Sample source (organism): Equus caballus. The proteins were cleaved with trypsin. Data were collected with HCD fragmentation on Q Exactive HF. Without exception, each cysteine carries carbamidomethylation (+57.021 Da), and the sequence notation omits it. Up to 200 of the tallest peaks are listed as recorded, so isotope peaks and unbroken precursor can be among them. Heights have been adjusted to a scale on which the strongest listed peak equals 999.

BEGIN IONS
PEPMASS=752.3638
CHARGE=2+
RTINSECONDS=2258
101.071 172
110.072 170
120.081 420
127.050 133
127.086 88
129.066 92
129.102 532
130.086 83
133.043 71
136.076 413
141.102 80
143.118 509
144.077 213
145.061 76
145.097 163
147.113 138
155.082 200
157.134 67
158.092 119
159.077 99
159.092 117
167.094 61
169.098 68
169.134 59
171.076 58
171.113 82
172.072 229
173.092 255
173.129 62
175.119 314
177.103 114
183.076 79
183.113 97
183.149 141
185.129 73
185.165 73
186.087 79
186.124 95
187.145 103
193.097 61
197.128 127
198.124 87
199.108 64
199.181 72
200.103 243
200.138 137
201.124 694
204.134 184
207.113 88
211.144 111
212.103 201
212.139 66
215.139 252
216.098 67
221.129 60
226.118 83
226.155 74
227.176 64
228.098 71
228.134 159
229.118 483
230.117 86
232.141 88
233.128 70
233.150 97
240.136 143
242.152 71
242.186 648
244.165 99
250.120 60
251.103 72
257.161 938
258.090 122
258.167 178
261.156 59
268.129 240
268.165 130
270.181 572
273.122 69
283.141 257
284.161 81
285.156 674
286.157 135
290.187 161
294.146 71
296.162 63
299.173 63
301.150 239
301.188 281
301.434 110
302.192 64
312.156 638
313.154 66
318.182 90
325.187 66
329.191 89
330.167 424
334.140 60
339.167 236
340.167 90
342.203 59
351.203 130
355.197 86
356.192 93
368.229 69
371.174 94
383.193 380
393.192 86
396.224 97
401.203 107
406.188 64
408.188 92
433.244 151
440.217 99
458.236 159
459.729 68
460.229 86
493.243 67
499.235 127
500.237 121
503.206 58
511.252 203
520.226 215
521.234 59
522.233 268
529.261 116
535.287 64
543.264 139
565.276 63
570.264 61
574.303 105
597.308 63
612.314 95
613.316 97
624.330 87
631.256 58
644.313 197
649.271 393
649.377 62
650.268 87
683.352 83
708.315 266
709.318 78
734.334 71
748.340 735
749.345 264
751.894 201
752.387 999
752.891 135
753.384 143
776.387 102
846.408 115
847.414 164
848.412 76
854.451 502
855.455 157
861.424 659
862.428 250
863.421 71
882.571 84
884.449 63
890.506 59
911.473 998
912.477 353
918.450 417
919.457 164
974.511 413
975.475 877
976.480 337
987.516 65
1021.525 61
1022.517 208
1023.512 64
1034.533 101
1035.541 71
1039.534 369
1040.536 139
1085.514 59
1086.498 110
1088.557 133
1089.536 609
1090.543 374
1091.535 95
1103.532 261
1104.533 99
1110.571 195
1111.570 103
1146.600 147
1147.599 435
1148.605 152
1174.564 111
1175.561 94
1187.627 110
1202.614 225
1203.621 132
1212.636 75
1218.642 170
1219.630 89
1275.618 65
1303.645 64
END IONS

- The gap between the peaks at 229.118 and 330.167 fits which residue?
  The distance between the peaks is 101.049, which fits the residue mass of threonine (T), 101.048.

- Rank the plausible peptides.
  1. DLTAQGPLWEM[+15.9949]AR	99%

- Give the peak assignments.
  911.473 y8-CH4SO | 975.475 y8 | 201.124 a2 | 312.156 b3-H2O | 854.451 y7-CH4SO | 229.118 b2 | 330.167 b3 | 918.450 y7 | 383.193 b4-H2O | 1039.534 y9-CH4SO | 912.477 y8-CH4SO M+1 | 976.480 y8 M+1 | 175.119 y1 | 522.233 y4 | 708.315 y5 | 1103.532 y9 | 283.141 int. QGP | 301.150 int. TAQ | 511.252 b5-H2O | 644.313 y5-CH4SO | 1110.571 y10-CH4SO | 101.071 imm. Q | 919.457 y7 M+1 | 458.236 y4-CH4SO | 855.455 y7-CH4SO M+1 | 1040.536 y9-CH4SO M+1 | 543.264 y9-H2O 2+ | 268.165 int. GPL | 158.092 y1-NH3 | 159.092 imm. W | 529.261 b5 | 1174.564 y10 | 1086.498 y9-NH3 | 401.203 b4 | 1111.570 y10-CH4SO M+1 | 1104.533 y9 M+1 | 396.224 int. QGPL | 1175.561 y10 M+1 | 329.191 y3-CH4SO | 393.192 y3 | 709.318 y5 M+1 | 459.729 y7 2+ | 1275.618 y11 | 1085.514 y9-H2O

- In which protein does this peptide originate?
  Estradiol 17-beta-dehydrogenase (HSD17B1, A0A5K1UDC8), residues 39 to 51.

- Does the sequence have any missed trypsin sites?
  Missed cleavages: none.

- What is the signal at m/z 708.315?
  Assignment for m/z 708.315: y5, i.e. the last 5 residues (WEMAR), charge 1+.